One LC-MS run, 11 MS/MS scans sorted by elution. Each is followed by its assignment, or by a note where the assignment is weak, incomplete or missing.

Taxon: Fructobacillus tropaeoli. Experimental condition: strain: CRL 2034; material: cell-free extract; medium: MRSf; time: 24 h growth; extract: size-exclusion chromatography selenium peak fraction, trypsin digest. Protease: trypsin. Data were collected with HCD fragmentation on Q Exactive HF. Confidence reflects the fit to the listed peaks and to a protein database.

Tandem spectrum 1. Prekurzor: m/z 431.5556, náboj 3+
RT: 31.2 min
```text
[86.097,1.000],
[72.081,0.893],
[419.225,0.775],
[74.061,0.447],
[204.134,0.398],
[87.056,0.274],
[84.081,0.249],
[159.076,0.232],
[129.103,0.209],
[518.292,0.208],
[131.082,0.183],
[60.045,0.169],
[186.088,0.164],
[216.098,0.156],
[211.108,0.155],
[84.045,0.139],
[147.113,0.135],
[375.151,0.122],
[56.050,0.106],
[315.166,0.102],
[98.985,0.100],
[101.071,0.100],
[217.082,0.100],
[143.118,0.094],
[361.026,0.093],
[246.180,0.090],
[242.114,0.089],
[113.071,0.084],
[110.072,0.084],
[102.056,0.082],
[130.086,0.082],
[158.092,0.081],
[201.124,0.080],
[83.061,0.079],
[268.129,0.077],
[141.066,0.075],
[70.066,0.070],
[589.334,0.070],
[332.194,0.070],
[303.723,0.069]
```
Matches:
#1 ASTDITNAVSQGK as its M+1 isotope | fairly confident, 90%
Explained intensity: 84%
Bond coverage: 8 of 12
Observed mass: 1291.645 Da (M+1 peak)
Interpreted peaks:
mz,ion
60.045,Imm-S
72.081,Imm-V
74.061,y1++
84.045,Imm-Q-NH3
84.081,Imm-K-NH3
86.097,Imm-L/I
87.056,Imm-N
101.071,Imm-Q
129.103,y1-H2O
130.086,y1-NH3
131.082,a2
141.066,b2-H2O
147.113,y1
158.092,internal-NA-CO
159.076,b2
186.088,internal-NA
204.134,y2
216.098,internal-TN
217.082,internal-TD
242.114,b3-H2O
315.166,y3-NH3
332.194,y3
375.151,b4
419.225,y4
518.292,y5
589.334,y6

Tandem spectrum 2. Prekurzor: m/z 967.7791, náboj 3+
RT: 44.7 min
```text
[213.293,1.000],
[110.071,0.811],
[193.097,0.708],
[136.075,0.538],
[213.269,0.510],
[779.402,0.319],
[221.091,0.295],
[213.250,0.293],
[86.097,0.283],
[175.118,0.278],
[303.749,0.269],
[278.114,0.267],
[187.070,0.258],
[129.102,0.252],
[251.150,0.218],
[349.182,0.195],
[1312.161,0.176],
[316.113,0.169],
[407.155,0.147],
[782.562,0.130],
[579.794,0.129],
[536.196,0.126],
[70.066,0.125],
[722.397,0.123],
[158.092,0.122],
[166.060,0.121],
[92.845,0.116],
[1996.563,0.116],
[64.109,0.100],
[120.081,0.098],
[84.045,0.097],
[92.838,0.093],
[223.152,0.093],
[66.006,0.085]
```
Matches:
#1 GYGEEFQHSTGHGAGLDIHEGPYLSSR | fairly confident, 90%
Error: +1.4 ppm
Explained intensity: 60%
Bond coverage: 8 of 26
Observed mass: 2900.315 Da
Interpreted peaks:
mz,ion
70.066,Imm-P
84.045,Imm-E-H2O
86.097,Imm-L/I
110.071,Imm-H
120.081,Imm-F
136.075,Imm-Y
158.092,y1-NH3
175.118,y1
187.070,internal-GE
193.097,a2
221.091,b2
251.150,internal-IH
278.114,b3
316.113,internal-GEE
349.182,y3
407.155,b4
536.196,b5
579.794,y10++
779.402,y7

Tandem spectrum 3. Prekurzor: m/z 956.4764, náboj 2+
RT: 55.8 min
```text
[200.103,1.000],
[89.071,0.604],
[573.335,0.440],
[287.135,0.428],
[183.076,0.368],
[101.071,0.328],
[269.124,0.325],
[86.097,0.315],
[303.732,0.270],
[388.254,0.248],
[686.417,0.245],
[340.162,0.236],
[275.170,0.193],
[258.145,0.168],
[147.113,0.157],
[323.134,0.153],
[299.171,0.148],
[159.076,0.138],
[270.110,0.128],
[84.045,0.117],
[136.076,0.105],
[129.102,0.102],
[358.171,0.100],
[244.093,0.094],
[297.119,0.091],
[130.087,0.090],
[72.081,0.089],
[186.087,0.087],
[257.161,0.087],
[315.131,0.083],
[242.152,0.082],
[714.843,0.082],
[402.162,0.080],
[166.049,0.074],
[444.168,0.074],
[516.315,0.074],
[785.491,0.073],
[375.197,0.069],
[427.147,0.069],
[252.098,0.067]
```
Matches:
#1 AQSAQDEAYYVLGQIQK | confident, 99%
Error: +0.4 ppm
Explained intensity: 81%
Bond coverage: 10 of 16
Observed mass: 1910.938 Da
Interpreted peaks:
mz,ion
72.081,Imm-V
84.045,Imm-E-H2O
86.097,Imm-L/I
101.071,Imm-Q
129.102,y1-H2O
130.087,y1-NH3
136.076,Imm-Y
147.113,y1
159.076,internal-SA
183.076,b2-NH3
186.087,internal-GQ
200.103,b2
242.152,internal-QI
244.093,internal-QD
257.161,y2-H2O
258.145,y2-NH3
269.124,b3-H2O
270.110,b3-NH3
275.170,y2
287.135,b3
299.171,internal-LGQ
315.131,internal-AQD
340.162,b4-H2O
358.171,b4
388.254,y3
402.162,internal-SAQD
444.168,internal-AQDE
516.315,y4
573.335,y5
686.417,y6
785.491,y7

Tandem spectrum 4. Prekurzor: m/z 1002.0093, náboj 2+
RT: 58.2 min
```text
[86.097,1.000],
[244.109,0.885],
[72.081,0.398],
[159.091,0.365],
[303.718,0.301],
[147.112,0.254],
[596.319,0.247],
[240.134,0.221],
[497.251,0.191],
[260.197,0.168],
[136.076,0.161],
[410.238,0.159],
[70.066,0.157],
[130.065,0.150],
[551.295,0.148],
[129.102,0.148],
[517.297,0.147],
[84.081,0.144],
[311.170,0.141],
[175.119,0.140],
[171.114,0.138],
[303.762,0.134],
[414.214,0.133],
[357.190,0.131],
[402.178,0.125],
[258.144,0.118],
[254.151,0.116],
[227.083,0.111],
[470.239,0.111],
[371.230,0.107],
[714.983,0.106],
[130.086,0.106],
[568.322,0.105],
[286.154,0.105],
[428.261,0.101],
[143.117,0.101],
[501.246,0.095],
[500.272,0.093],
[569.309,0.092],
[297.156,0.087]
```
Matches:
#1 WGIGTVVSVTGDQADQELK | fairly confident, 90%
Error: +1.7 ppm
Explained intensity: 66%
Bond coverage: 6 of 18
Observed mass: 2002.004 Da
Interpreted peaks:
mz,ion
72.081,Imm-V
84.081,Imm-K-NH3
86.097,Imm-L/I
129.102,y1-H2O
130.086,y1-NH3
143.117,internal-GI-CO
147.112,y1
159.091,Imm-W
171.114,internal-GI
240.134,internal-GTV-H2O
244.109,b2
258.144,internal-GTV
260.197,y2
357.190,b3
371.230,y3-H2O
414.214,b4
497.251,b5-H2O
500.272,y4-NH3
517.297,y4
596.319,b6-H2O

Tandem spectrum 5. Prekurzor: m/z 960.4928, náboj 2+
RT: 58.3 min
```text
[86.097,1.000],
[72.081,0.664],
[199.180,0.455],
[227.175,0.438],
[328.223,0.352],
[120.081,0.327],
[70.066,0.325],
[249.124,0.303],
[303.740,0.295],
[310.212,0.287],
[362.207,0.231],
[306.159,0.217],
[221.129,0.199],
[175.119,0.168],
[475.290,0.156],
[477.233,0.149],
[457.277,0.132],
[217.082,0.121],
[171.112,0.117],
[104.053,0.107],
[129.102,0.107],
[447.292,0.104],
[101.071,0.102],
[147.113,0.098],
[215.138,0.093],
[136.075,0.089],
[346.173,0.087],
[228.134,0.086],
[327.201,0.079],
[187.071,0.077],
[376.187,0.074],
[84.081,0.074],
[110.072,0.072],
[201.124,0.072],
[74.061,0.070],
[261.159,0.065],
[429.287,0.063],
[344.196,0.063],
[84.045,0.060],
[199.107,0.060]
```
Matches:
#1 LITFLDTPGHAAFTEMR | fairly confident, 90%
Error: +5.2 ppm
Explained intensity: 74%
Bond coverage: 5 of 16
From protein: Translation initiation factor IF-2 (infB, A0ABM9MM95)
Residues: 372-388
Observed mass: 1918.971 Da
Interpreted peaks:
mz,ion
70.066,Imm-P
74.061,Imm-T
84.045,Imm-E-H2O
86.097,Imm-L/I
104.053,Imm-M
110.072,Imm-H
120.081,Imm-F
171.112,internal-TP-CO
175.119,y1
199.107,internal-TP
199.180,a2
215.138,internal-IT
217.082,internal-DT
221.129,internal-TF-CO
227.175,b2
249.124,internal-TF
261.159,internal-FL
306.159,y2
310.212,b3-H2O
328.223,b3
344.196,internal-ITF-H2O
362.207,internal-ITF
376.187,internal-FLD
457.277,b4-H2O
475.290,b4
477.233,internal-TFLD

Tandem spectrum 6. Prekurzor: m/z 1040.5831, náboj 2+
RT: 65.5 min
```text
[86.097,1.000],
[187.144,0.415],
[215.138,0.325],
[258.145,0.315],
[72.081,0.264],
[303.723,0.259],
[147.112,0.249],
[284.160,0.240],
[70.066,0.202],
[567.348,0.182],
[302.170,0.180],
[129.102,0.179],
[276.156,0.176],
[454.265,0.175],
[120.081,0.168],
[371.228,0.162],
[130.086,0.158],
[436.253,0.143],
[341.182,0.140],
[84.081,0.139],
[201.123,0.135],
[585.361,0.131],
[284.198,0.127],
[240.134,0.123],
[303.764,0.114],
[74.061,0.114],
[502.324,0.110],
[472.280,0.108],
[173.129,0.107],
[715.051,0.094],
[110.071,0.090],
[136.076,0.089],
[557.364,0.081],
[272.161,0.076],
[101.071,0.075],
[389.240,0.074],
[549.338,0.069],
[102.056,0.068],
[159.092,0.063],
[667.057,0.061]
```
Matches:
#1 TLSLGLIVPDKYYDLIEK | fairly confident, 90%
Error: +0.6 ppm
Explained intensity: 81%
Bond coverage: 8 of 17
From protein: Ribonucleoside-diphosphate reductase (FTRO_0060910, A0A3F3H4H7)
Residues: 281-298
Observed mass: 2079.152 Da
Interpreted peaks:
mz,ion
70.066,Imm-P
72.081,Imm-V
74.061,a1
84.081,Imm-K-NH3
86.097,Imm-L/I
102.056,Imm-E
129.102,y1-H2O
130.086,y1-NH3
136.076,Imm-Y
147.112,y1
173.129,internal-LS-CO
187.144,a2
201.123,internal-LS
215.138,b2
258.145,y2-H2O
276.156,y2
284.160,b3-H2O
284.198,internal-LGL
302.170,b3
341.182,internal-PDK
371.228,y3-H2O
389.240,y3
454.265,b5-H2O
472.280,b5
502.324,y4
557.364,a6
567.348,b6-H2O
585.361,b6

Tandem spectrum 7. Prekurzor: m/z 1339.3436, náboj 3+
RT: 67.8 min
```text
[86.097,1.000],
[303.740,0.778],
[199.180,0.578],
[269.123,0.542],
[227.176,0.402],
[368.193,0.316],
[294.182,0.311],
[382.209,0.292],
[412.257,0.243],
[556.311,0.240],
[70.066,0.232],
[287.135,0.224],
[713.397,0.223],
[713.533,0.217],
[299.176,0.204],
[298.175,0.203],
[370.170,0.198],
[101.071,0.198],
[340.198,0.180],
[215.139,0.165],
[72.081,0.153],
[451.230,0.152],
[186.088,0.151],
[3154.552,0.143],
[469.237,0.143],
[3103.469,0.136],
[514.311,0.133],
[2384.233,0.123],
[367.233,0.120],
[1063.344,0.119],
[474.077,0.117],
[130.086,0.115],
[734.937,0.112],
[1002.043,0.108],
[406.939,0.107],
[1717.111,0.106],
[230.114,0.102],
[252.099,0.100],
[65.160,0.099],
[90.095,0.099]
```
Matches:
#1 LIGQTTLMGGALTVPGNVTPFTEANIHQDPEAADYVFK | tentative, 60%
#2 other | tentative, 40%
Observed mass: 4015.009 Da
Interpreted peaks:
mz,ion
70.066,Imm-P
72.081,Imm-V
86.097,Imm-L/I
101.071,Imm-Q
130.086,y1-NH3
186.088,internal-GGA
199.180,a2
227.176,b2
269.123,internal-PGN
287.135,internal-GQT
294.182,y2
298.175,internal-TVP
368.193,internal-VPGN
412.257,b4
469.237,internal-PGNVT
556.311,y4

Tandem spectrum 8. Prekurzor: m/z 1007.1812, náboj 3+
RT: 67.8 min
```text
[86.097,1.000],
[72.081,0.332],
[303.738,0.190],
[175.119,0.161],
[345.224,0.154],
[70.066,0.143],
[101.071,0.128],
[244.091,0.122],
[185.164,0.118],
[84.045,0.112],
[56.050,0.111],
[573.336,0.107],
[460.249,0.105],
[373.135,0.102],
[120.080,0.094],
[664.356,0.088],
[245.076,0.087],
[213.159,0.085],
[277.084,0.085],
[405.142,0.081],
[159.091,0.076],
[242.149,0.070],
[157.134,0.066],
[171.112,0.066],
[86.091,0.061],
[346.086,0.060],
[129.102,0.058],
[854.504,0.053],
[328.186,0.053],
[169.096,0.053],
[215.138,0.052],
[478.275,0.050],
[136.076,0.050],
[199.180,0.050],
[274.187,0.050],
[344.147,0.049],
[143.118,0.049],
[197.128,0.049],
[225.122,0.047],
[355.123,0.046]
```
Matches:
#1 AIWHGVVGAEM(ox)IQDELGIDDPAILDAVR | fairly confident, 90%
Error: +3.2 ppm
Explained intensity: 75%
Bond coverage: 7 of 27
From protein: bis(5'-nucleosyl)-tetraphosphatase (symmetrical) (FTRO_0060270, A0A3F3H090)
Residues: 85-112
Observed mass: 3018.522 Da
Interpreted peaks:
mz,ion
70.066,Imm-P
72.081,Imm-V
84.045,Imm-E-H2O
86.097,Imm-L/I
101.071,Imm-Q
143.118,internal-LG-CO
157.134,a2
159.091,Imm-W
169.096,internal-PA
171.112,internal-LG
175.119,y1
242.149,internal-IQ
244.091,internal-QD
245.076,internal-DE
274.187,y2
277.084,internal-EM(ox)
344.147,internal-IDD
345.224,y3
355.123,internal-QDE-H2O
373.135,internal-QDE
405.142,internal-GAEM(ox)
460.249,y4
573.336,y5
664.356,b6
854.504,y8

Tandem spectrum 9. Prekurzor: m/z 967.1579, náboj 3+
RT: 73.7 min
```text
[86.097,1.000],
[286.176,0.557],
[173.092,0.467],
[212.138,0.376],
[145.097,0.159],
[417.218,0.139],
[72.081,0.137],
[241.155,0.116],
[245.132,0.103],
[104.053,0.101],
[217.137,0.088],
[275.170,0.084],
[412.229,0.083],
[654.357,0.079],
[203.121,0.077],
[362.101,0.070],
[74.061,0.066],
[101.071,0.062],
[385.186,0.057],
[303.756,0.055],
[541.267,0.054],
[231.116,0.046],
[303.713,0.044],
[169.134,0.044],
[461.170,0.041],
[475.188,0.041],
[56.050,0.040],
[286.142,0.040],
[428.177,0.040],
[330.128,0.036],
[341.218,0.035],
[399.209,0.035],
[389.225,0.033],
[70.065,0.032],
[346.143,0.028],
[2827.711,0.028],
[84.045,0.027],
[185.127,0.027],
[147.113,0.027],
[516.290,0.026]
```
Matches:
#1 TAIMVDDMIDTAGTITQGAQLVLEHGAK | fairly confident, 90%
Error: +1.8 ppm
Explained intensity: 82%
Bond coverage: 9 of 27
From protein: Ribose-phosphate pyrophosphokinase (prsA, A0A3F3HGJ3)
Residues: 220-247
Observed mass: 2898.452 Da
Interpreted peaks:
mz,ion
72.081,Imm-V
74.061,y1++
84.045,Imm-E-H2O
86.097,Imm-L/I
101.071,Imm-Q
104.053,Imm-M
145.097,a2
147.113,y1
173.092,b2
185.127,internal-AI
203.121,internal-MV-CO
217.137,internal-IM-CO
231.116,internal-MV
245.132,internal-IM
275.170,y3
286.176,b3
330.128,internal-VDD
341.218,internal-QLV
346.143,internal-MVD
362.101,internal-DDM
385.186,internal-QGAQ
389.225,a4
399.209,b4-H2O
412.229,y4
417.218,b4
461.170,internal-MVDD
475.188,internal-DDMI
516.290,b5
541.267,y5
654.357,y6

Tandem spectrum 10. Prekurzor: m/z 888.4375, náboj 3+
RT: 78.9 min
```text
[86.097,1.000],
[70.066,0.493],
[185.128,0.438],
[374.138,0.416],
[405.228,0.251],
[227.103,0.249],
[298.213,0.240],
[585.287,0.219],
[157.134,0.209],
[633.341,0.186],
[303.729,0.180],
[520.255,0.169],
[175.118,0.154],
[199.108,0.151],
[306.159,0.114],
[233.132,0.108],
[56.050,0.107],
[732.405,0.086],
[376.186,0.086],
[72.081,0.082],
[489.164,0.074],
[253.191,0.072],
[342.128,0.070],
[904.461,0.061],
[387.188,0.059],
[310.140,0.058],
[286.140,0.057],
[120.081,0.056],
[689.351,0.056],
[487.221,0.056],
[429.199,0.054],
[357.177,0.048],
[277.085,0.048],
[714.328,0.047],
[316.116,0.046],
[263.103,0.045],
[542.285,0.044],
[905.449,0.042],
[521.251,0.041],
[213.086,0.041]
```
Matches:
#1 ALLFDEPTSALDPEM(ox)IGDVLDVMR | fairly confident, 90%
Error: +1.4 ppm
Explained intensity: 87%
Bond coverage: 10 of 23
Observed mass: 2662.291 Da
Interpreted peaks:
mz,ion
70.066,Imm-P
72.081,Imm-V
86.097,Imm-L/I
120.081,Imm-F
157.134,a2
175.118,y1
185.128,b2
199.108,internal-PT
213.086,internal-DP
227.103,internal-EP
263.103,internal-FD
277.085,internal-EM(ox)
286.140,internal-PTS
298.213,b3
306.159,y2
342.128,internal-DEP
357.177,internal-PTSA
374.138,internal-PEM(ox)
376.186,internal-LFD
387.188,internal-SALD
405.228,y3
487.221,internal-PEM(ox)I
489.164,internal-DPEM(ox)
520.255,y4
585.287,internal-PTSALD
633.341,y5
689.351,b6
732.405,y6
904.461,y8

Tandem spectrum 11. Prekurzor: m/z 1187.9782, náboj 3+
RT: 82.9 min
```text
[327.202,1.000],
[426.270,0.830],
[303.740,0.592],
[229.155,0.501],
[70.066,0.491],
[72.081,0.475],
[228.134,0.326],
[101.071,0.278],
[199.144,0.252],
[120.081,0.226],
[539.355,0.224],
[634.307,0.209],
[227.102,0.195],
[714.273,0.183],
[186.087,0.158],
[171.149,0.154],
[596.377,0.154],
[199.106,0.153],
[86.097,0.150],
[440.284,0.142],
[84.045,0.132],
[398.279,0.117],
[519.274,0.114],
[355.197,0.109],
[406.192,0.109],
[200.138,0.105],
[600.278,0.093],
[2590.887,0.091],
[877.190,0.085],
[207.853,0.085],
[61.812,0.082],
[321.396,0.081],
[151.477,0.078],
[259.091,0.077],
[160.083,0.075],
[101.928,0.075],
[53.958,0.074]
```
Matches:
#1 VVQVIGPVVDVAFEEGQVVPEINNALLVDLGSDK | tentative, 60%
#2 other | tentative, 40%
Observed mass: 3560.913 Da
Interpreted peaks:
mz,ion
70.066,Imm-P
72.081,Imm-V
84.045,Imm-E-H2O
86.097,Imm-L/I
101.071,Imm-Q
120.081,Imm-F
171.149,a2
186.087,internal-GQ
199.106,internal-PE-CO
199.144,b2
200.138,internal-VQ-CO
227.102,internal-PE
228.134,internal-VQ
259.091,internal-EE
327.202,b3
406.192,y4
426.270,b4
440.284,internal-VQVI
519.274,y5
539.355,b5
596.377,b6
634.307,y6